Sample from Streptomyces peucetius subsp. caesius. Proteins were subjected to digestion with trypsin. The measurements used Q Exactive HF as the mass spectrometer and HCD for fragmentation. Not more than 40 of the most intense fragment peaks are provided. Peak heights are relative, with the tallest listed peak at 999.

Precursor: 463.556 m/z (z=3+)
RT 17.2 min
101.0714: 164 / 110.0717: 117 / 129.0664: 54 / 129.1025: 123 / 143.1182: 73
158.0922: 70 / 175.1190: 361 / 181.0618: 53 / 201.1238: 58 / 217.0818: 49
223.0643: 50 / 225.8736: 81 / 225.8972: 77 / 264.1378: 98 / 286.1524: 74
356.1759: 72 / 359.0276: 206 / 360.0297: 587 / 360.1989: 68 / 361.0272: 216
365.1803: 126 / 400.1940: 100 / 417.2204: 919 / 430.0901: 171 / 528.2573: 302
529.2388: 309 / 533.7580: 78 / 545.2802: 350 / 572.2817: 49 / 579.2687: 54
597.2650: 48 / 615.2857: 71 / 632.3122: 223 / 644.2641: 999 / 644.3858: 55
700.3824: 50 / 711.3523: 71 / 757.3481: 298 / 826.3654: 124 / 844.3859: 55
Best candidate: DERGADLSQGGQR
Match confidence: very strong, 99%
Theoretical neutral mass: 1387.6440 Da | Neutral mass: 1387.646 Da | Termini: one end was not made by the enzyme | Residues the ladder does not order: D1-A5, G11-Q12
Ions assigned: Q immonium (101.0714); int GA (129.0664); y1-NH3 (158.0922); y1 (175.1190); int LS (201.1238); a2 (217.0818); y2-NH3 (286.1524); y3 (360.1989); y4-NH3 (400.1940); y4 (417.2204); y5-NH3 (528.2573); b5 (529.2388); y5 (545.2802); y6-NH3 (615.2857); y6 (632.3122); b6 (644.2641); b7 (757.3481); b8-H2O (826.3654); b8 (844.3859)